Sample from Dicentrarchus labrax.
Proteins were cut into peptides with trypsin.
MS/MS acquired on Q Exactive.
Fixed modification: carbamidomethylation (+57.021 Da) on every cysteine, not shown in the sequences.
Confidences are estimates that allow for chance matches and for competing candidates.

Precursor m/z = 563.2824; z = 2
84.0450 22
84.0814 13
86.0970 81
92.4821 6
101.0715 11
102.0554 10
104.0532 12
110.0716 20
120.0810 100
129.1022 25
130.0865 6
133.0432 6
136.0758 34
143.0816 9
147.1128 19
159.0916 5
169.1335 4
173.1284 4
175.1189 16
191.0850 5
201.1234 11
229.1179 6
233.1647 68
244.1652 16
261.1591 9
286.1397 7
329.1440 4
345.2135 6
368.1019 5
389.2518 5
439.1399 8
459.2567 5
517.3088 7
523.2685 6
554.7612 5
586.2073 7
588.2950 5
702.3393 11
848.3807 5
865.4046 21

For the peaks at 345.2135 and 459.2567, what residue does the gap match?
A difference of 114.0432 is observed; it matches asparagine (N), residue mass 114.0429.

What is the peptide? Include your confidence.
FLYNENTPK, probability 99%

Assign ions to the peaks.
- 84.05: Imm-E-H2O
- 84.08: Imm-K-NH3
- 86.10: Imm-L/I
- 102.06: Imm-E
- 120.08: Imm-F
- 129.10: y1-H2O
- 130.09: y1-NH3
- 136.08: Imm-Y
- 147.11: y1
- 233.16: a2
- 244.17: y2
- 261.16: b2
- 286.14: y5-NH3++
- 345.21: y3
- 459.26: y4
- 588.30: y5
- 702.34: y6
- 848.38: y7-NH3
- 865.40: y7

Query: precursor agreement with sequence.
Theory gives m/z 563.2824; the error is then 0.0 ppm.

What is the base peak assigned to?
Peak m/z 120.0810 -> Imm-F: the immonium ion of phenylalanine.

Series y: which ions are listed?
y1, y2, y3, y4, y5, y6 and y7.